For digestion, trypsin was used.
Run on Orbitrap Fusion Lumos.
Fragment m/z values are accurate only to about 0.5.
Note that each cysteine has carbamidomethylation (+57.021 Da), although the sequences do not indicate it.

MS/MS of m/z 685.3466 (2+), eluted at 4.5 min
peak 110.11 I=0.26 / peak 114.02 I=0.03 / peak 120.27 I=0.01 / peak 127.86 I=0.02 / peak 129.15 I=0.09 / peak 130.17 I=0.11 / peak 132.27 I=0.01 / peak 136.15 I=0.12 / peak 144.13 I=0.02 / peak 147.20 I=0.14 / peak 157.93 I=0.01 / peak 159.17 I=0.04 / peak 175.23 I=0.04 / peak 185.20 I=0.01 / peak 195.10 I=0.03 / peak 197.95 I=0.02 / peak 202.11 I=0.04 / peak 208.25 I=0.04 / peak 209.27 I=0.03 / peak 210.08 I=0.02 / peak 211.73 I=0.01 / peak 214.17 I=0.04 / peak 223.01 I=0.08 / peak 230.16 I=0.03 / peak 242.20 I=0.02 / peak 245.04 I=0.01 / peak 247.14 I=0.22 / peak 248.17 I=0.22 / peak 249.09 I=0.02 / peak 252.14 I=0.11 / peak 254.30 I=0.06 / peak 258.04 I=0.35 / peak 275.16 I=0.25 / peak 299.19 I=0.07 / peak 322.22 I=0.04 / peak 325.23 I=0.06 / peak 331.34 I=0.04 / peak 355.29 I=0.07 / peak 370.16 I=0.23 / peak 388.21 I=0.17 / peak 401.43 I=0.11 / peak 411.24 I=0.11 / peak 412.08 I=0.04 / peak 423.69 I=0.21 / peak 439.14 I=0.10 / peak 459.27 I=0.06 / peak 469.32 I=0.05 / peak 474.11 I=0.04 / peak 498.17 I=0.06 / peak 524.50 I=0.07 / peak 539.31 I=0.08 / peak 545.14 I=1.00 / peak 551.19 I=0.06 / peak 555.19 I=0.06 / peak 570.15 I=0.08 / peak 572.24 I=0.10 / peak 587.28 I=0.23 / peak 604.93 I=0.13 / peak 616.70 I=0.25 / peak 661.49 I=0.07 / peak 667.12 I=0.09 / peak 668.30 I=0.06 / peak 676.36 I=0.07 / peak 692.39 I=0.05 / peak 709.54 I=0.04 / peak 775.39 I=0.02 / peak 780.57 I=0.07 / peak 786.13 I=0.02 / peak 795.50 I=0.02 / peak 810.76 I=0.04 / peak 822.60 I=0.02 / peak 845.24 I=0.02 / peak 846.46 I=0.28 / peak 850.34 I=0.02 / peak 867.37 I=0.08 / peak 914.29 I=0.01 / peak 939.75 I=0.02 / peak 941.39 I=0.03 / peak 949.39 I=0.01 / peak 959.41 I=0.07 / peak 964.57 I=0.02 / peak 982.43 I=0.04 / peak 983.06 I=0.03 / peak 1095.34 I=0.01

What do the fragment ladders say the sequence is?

The precursor at m/z 685.3466, charge 2+, has a neutral mass of 1368.679 Da.

y series from the C-terminal end, starting value H2O + H+ (19.018):
y1 147.20: +128.18 = K/Q
y2 248.17: +100.97 = T
y3 411.24: +163.07 = Y
y ion 709.54: +298.30 = a gap, left open
y ion 780.57: +71.03 = A
y ion 867.37: +86.80 = S
y ion 982.43: +115.06 = D
Intact peptide (MH+) less the final y ion: 387.26 = a gap, left open

b fragments, read from the N-terminus, starting with one proton (1.007):
b2 275.16: +274.15 = a gap (could be C(+57.02) + N, or H + H, in either order)
b3 388.21: +113.05 = L/I
b ion 775.39: +387.18 = a gap, left open
b ion 846.46: +71.07 = A
b ion 959.41: +112.95 = L/I
Gap from the last b ion to MH+ - H2O: 392.27 = a gap, left open

The complement of y 709.54 lies 114.24 from b 775.39: N

The steps fix {274.15}LDSANALYT(K/Q), where a mass stands for residues that they leave open. L is written for L/I.

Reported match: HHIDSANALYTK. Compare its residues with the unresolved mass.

The gap of 274.15 is HH, calculated 274.118.
Its calculated mass is 1368.679 Da, and the precursor gives 1368.679.

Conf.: almost certain
Interpreted peaks: b8 (846.46) | y11^2 (616.70) | b2 (275.16) | b3-18 (370.16) | a2 (247.14) | y2 (248.17) | b8^2 (423.69) | b3 (388.21) | y1 (147.20) | immonium Y (136.15) | y1-17 (130.17) | y3 (411.24) | b5-18 (572.24) | y1-18 (129.15) | y8 (867.37) | b9 (959.41) | y7 (780.57) | y6^2 (355.29) | precursor-18^2 (676.36) | y6-17 (692.39) | y9 (982.43) | y6 (709.54) | y2-18 (230.16) | b9-18 (941.39) | b7 (775.39)